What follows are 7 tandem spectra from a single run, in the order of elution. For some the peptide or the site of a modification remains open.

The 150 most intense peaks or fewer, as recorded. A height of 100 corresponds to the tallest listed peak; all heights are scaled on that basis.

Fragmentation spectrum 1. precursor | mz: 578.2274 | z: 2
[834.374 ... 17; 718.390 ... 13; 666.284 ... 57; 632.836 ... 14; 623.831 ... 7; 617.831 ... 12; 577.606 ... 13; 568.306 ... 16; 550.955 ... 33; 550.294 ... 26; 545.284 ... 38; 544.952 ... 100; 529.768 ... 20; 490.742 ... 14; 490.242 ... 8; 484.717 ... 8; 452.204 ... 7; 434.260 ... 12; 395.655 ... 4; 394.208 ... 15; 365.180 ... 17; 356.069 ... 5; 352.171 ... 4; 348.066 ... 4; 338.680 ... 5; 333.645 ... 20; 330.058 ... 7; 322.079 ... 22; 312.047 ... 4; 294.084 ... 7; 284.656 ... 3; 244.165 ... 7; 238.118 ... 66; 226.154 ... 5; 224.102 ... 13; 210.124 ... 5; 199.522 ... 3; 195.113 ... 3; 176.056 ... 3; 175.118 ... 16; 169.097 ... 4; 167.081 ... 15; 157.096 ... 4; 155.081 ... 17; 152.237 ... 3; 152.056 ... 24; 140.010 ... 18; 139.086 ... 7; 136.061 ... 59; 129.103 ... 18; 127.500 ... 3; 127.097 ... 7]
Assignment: GPS[Phospho]PAPASS[Phospho]PK (confidence 0.80); alternatively GPS[Phospho]PAPAS[Phospho]SPK (confidence 0.10)
Localization is not certain.
Organism: Homo sapiens
Peak identities (first sequence):
ion	m/z
y2	244.165
y6	666.284
y6^2	333.645
y8	834.374
b2	155.081
b3	322.079
y1-H2O	129.103
y2-H2O	226.154
y6-H3PO4	568.306
y6-H3PO4^2	284.656
y9-H3PO4^2	452.204
b3-H3PO4	224.102
a3	294.084

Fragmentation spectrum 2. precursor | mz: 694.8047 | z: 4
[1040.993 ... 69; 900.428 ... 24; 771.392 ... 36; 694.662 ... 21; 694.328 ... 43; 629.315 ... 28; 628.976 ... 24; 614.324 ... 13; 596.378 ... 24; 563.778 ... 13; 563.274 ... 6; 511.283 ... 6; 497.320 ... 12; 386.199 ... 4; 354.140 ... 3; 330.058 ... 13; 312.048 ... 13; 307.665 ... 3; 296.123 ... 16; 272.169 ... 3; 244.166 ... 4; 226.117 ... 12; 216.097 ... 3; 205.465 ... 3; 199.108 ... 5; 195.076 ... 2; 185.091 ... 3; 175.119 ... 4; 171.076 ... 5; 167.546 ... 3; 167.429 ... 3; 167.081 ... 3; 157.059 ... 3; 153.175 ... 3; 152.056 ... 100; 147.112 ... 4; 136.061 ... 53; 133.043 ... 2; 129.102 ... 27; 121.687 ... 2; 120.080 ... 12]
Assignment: AGSSS[Phospho]PEPWARPSC[Carbamidomethyl]TPQEGGC[Carbamidomethyl]PRPK (confidence 0.70); alternatively AGSS[Phospho]SPEPWARPSC[Carbamidomethyl]TPQEGGC[Carbamidomethyl]PRPK (confidence 0.20); alternatively something else (confidence 0.10)
Localization is not certain.
Organism: Homo sapiens
Peak identities (first sequence):
ion	m/z
y1	147.112
y2	244.166
y4	497.320
y7	771.392
y7^2	386.199
y8	900.428
y10^2	563.274
y18^2	1040.993
b3	216.097
y1-H2O	129.102
immonium C(cam)	133.043

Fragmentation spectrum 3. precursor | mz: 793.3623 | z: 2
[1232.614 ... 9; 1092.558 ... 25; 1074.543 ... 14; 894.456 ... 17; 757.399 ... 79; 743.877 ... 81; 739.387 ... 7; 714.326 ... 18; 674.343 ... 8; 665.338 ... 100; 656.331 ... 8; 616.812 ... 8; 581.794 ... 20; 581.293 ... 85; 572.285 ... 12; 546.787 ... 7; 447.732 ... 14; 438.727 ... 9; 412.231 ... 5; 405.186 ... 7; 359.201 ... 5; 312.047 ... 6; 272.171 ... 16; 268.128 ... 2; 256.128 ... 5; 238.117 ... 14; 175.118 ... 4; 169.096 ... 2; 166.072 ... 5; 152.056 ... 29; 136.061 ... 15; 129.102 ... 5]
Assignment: SAPAS[Phospho]PTHPGLMSPR (confidence 0.99)
Molecular formula: C64H105N20O23PS | Matched intensity: 72% | Backbone bonds with an ion: 8 of 14 | Organism: Homo sapiens
Peak identities:
ion	m/z
y1	175.118
y2	272.171
y3	359.201
y7	757.399
y8	894.456
y8^2	447.732
y10	1092.558
y10^2	546.787
y13^2	714.326
b3	256.128
y7-H2O	739.387
y8-H2O^2	438.727
y10-H2O	1074.543
y11-H3PO4^2	581.293
y12-H3PO4	1232.614
y12-H3PO4^2	616.812
y13-H3PO4^2	665.338
b3-H2O	238.117
AP internal	169.096
y11-H3PO4^2 13C	581.794

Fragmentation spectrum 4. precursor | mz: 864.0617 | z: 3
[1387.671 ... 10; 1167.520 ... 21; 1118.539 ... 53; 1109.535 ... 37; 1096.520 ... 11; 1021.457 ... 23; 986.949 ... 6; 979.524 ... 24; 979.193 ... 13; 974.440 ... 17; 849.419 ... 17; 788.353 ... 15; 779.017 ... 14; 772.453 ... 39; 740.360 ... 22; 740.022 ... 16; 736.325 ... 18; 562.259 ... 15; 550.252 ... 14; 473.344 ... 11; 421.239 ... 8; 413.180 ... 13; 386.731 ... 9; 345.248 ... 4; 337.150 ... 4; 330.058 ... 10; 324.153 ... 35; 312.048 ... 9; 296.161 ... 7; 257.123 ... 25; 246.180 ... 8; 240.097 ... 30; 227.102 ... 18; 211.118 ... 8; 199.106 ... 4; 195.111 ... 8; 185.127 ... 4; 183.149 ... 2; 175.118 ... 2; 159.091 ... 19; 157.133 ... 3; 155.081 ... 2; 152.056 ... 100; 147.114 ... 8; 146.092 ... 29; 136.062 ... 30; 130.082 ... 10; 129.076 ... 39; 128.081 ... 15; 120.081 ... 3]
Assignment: QQPPEPEWIGDGESTS[Phospho]PSDKVVK (confidence 0.85); alternatively something else (confidence 0.15)
Molecular formula: C109H169N28O43P | Matched intensity: 47% | Backbone bonds with an ion: 6 of 22 | Organism: Homo sapiens
Peak identities:
ion	m/z
y1	147.114
y2	246.180
y3	345.248
y4	473.344
y7	772.453
y7^2	386.731
y21^2	1167.520
b2	257.123
y8-H3PO4^2	421.239
y14-H3PO4	1387.671
y21-H3PO4^2	1118.539
b2-NH3	240.097
b3-NH3	337.150
b5-H2O	562.259
b7-H2O	788.353
b8-H2O	974.440
PP internal	195.111
PE-CO internal	199.106
PE internal	227.102
PPE internal	324.153
PEW internal	413.180
PPEPE internal	550.252
PPEPEW internal	736.325
immonium W	159.091

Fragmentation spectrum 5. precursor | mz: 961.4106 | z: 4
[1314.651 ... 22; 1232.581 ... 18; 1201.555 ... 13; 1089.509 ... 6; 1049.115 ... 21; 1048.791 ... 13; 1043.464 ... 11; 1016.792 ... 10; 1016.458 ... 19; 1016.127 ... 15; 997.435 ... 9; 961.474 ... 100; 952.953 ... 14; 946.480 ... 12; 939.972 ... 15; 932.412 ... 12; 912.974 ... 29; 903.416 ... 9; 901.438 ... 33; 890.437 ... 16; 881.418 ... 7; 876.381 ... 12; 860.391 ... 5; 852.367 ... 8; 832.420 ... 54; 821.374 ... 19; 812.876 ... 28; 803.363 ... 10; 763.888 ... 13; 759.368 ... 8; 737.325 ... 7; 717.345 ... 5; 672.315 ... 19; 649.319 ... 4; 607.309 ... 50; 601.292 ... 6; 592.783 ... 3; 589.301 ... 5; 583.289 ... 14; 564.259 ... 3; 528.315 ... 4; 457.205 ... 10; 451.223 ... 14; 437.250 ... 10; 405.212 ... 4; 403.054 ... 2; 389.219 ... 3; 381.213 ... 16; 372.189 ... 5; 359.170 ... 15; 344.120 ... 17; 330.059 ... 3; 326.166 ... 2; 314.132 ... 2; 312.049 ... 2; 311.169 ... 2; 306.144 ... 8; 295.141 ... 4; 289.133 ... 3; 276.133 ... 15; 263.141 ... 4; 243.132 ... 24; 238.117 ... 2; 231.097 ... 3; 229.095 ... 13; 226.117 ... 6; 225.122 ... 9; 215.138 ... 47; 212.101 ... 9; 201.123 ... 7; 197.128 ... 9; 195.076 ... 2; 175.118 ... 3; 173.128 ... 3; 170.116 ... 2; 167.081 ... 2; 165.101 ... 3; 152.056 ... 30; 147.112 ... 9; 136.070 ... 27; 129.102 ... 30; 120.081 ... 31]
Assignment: ELFQT[Phospho]PGHTEESMTDDKITEVSC[Carbamidomethyl]KS[Phospho]PQPESFK (confidence 0.75); alternatively ELFQTPGHTEES[Phospho]MTDDKITEVSC[Carbamidomethyl]KS[Phospho]PQPESFK (confidence 0.10); alternatively ELFQTPGHT[Phospho]EESMTDDKITEVSC[Carbamidomethyl]KS[Phospho]PQPESFK (confidence 0.05); alternatively something else (confidence 0.10)
Localization is not certain.
Organism: Homo sapiens
Peak identities (first sequence):
ion	m/z
y1	147.112
y3	381.213
y5	607.309
y7	832.420
y9^2	564.259
y12^2	737.325
y14^2	852.367
y25^3	997.435
y27^3	1048.791
b2	243.132
y1-H2O	129.102
y5-H2O	589.301
y8-H3PO4	901.438
y8-H3PO4^2	451.223
y19-H3PO4^2	1089.509
b2-H2O	225.122
b3-H2O	372.189
b5-H3PO4	601.292
a2	215.138
PES internal	314.132
LFQ internal	389.219
immonium F	120.081

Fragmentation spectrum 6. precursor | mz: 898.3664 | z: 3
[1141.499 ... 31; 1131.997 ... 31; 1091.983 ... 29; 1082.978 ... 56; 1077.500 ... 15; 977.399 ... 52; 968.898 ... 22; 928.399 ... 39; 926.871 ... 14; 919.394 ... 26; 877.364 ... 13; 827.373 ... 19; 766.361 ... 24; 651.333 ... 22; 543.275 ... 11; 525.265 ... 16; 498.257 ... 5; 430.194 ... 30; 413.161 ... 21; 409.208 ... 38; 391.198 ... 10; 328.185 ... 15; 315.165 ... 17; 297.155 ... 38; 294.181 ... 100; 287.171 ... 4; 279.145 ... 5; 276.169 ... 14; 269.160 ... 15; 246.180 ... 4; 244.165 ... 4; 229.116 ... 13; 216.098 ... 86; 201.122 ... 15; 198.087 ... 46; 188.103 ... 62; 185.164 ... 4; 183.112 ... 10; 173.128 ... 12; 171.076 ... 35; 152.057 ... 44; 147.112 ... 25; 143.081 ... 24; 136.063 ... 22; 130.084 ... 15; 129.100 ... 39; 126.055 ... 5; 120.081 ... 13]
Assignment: NTVDLVTTC[Carbamidomethyl]HIHS[Phospho]S[Phospho]SDDEIDFK (confidence 0.35); alternatively NTVDLVTTC[Carbamidomethyl]HIHS[Phospho]SS[Phospho]DDEIDFK (confidence 0.25); alternatively NTVDLVTTC[Carbamidomethyl]HIHSS[Phospho]S[Phospho]DDEIDFK (confidence 0.20); alternatively NTVDLVTT[Phospho]C[Carbamidomethyl]HIHS[Phospho]SSDDEIDFK (confidence 0.10)
Localization is not certain.
Organism: Homo sapiens
Peak identities (first sequence):
ion	m/z
y1	147.112
y2	294.181
y3	409.208
y5	651.333
y6	766.361
b2	216.098
b3	315.165
b4	430.194
b5	543.275
y1-H2O	129.100
y1-NH3	130.084
y2-H2O	276.169
y3-H2O	391.198
y15-H3PO4^2	926.871
b2-H2O	198.087
b3-H2O	297.155
b4-NH3	413.161
b5-H2O	525.265
a2	188.103
a3	287.171
TV-CO internal	173.128
TV-H2O internal	183.112
TV internal	201.122
DL internal	229.116
VDL internal	328.185
immonium F	120.081

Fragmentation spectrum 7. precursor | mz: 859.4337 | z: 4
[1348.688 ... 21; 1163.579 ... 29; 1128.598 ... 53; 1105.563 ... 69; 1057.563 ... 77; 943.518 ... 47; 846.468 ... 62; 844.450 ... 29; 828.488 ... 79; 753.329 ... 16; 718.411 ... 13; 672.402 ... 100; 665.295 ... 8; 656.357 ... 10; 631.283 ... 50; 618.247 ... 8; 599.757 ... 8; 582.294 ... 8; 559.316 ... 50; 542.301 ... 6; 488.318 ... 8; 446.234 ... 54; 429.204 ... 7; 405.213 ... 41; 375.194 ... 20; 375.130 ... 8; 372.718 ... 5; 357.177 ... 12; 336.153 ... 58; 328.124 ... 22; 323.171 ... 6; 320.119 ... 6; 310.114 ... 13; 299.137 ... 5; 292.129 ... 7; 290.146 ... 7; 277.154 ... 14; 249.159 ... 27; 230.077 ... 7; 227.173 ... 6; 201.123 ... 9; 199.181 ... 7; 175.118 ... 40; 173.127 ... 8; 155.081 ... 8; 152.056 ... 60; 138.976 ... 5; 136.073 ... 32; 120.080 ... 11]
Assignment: LYQVEYAM[Oxidation]EAIGHAGTC[Carbamidomethyl]LGILANDGVLLAAER (confidence 0.90)
Molecular formula: C150H240N40O48S2 | Matched intensity: 54% | Backbone bonds with an ion: 11 of 31 | Organism: Homo sapiens
Peak identities:
ion	m/z
y1	175.118
y3	375.194
y4	446.234
y5	559.316
y6	672.402
y8	828.488
y9	943.518
y10	1057.563
y11	1128.598
b2	277.154
b3	405.213
y4-NH3	429.204
a2	249.159
IL-CO internal	199.181
IL internal	227.173
ND internal	230.077
YQ internal	292.129
QVE internal	357.177
immonium Y	136.073

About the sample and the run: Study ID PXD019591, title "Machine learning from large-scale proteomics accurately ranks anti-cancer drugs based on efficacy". This sample is of Homo sapiens origin. Sample conditions: material: cancer cell line. Proteolysis: trypsin. The spectra were recorded on Q Exactive Plus.